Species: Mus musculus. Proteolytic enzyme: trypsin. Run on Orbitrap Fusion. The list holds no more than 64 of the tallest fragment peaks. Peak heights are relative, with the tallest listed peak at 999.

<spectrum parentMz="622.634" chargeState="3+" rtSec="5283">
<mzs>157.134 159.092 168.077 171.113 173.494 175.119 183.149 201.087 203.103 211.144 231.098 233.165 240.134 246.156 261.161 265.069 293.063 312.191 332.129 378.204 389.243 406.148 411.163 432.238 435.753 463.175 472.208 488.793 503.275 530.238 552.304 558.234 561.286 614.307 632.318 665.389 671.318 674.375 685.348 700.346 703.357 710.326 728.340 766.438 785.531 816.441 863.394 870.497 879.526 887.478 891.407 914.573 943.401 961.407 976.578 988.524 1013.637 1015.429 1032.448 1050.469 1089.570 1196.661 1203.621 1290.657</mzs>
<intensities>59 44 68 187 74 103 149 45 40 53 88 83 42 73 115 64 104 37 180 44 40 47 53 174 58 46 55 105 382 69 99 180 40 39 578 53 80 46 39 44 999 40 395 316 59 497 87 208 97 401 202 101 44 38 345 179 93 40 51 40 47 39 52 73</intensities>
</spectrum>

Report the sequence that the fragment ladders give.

From precursor m/z 622.634 and charge 3+, the neutral mass comes to 1864.880 Da.

We read the y series from the C-terminus, starting from water plus a proton (19.018):
y1 175.119: +156.101 = R
y2 246.156: +71.037 = A
y3 432.238: +186.082 = W
y4 503.275: +71.037 = A
y5 632.318: +129.043 = E
y6 703.357: +71.039 = A
y7 816.441: +113.084 = L/I
y8 887.478: +71.037 = A
y9 988.524: +101.046 = T
y10 1089.570: +101.046 = T
y11 1203.621: +114.051 = N
y12 1290.657: +87.036 = S
Between the last y ion and the whole peptide (MH+): 575.23 = an unassigned stretch

b-ion series, N-terminus onward, starting at 1.007 (a proton):
b2 171.113: +170.106 = a gap that may be A + V, or G + L/I (this step gives no order)
b3 332.129: +161.016 = C(+58.01)
b4 463.175: +131.046 = M
b ion 1050.469: +587.294 = an unassigned stretch

b 463.175 plus y 1290.657 differs from the neutral mass plus two protons by 113.06 = L/I

Sequence with mass gaps: <170.106>C[+58.0055]MLSNTTALAEAWAR. L stands for leucine or isoleucine, which have the same mass.

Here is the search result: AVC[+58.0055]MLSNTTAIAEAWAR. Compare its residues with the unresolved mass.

170.106 Da is AV, whose residues add up to 170.106.
The peptide's calculated mass is 1864.881 Da.

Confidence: 0.99
Fragment assignments:
  703.357 y(6)+
  632.318 y(5)+
  816.441 y(7)+
  887.478 y(8)+
  503.275 y(4)+
  171.113 b(2)+
  332.129 b(3)+
  988.524 y(9)+
  432.238 y(3)+
  293.063 C[+58.0055]M internal
  175.119 y(1)+
  246.156 y(2)+
  1290.657 y(12)+
  265.069 C[+58.0055]M-CO internal
  1203.621 y(11)+
  1032.448 b(10)-H2O+
  1089.570 y(10)+
  406.148 C[+58.0055]ML internal
  463.175 b(4)+
  201.087 AE internal
  159.092 imm W
  1050.469 b(10)+
  203.103 TT internal
  685.348 y(6)-H2O+
  614.307 y(5)-H2O+
  961.407 b(9)-H2O+